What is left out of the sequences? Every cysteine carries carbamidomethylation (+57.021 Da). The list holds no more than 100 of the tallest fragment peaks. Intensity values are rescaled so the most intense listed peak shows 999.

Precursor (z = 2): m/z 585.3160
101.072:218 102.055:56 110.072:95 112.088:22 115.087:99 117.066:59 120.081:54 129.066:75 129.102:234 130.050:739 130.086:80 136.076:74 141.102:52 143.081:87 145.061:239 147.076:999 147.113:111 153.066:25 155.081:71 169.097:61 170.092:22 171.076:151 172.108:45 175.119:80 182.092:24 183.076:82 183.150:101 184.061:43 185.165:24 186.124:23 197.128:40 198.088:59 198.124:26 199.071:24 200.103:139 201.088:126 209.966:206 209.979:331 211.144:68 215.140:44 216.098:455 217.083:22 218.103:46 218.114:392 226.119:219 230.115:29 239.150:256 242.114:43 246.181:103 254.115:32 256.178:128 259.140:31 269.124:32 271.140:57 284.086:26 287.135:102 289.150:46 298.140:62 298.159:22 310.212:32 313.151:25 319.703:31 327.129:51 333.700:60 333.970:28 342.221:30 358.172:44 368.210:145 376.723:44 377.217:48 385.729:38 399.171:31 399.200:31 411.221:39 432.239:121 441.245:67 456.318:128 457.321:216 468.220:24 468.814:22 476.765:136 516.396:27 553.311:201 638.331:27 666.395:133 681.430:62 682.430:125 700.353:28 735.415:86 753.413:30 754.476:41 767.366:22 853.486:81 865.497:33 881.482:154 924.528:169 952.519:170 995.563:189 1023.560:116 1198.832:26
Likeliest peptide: VRPAELSQAAQ [very high]
Modifications: none | Chemical formula: C49H84N16O17 | Precursor error: -2.2 ppm | Matched intensity: 61% | Neutral mass: 1168.617 Da | Cleavage: one end was not made by the enzyme
Ions assigned: 147.076 is y(1) +Q, 218.114 is y(2) +A, 289.150 is y(3) +A, 256.178 is b(2) +VR, 553.311 is b(5) +PAE, 666.395 is b(6) +L, 333.700 is b(6)^2, 377.217 is b(7)^2 +S, 881.482 is b(8) +Q, 441.245 is b(8)^2, 952.519 is b(9) +A, 476.765 is b(9)^2, 1023.560 is b(10) +A, 129.066 is y(1)-H2O, 130.050 is y(1)-NH3, 200.103 is y(2)-H2O, 201.088 is y(2)-NH3, 271.140 is y(3)-H2O, 399.200 is y(4)-H2O, 239.150 is b(2)-NH3, 735.415 is b(7)-H2O, 368.210 is b(7)-H2O^2, 432.239 is b(8)-H2O^2, 853.486 is a(8), 924.528 is a(9), 995.563 is a(10), 115.087 is internal AA-CO, 141.102 is internal PA-CO, 143.081 is internal AA, 169.097 is internal PA, 198.088 is internal SQ-H2O, 216.098 is internal SQ, 269.124 is internal SQA-H2O, 287.135 is internal SQA, 298.140 is internal PAE, 358.172 is internal SQAA, 411.221 is internal PAEL, 101.072 is Q immonium, 102.055 is E immonium, 112.088 is R-NH3 immonium

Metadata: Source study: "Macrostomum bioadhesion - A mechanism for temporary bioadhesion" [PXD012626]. Taxon: Macrostomum lignano. Conditions of this sample: strain: DV1. Cleavage enzyme: trypsin. MS/MS on Q Exactive, fragmentation by HCD.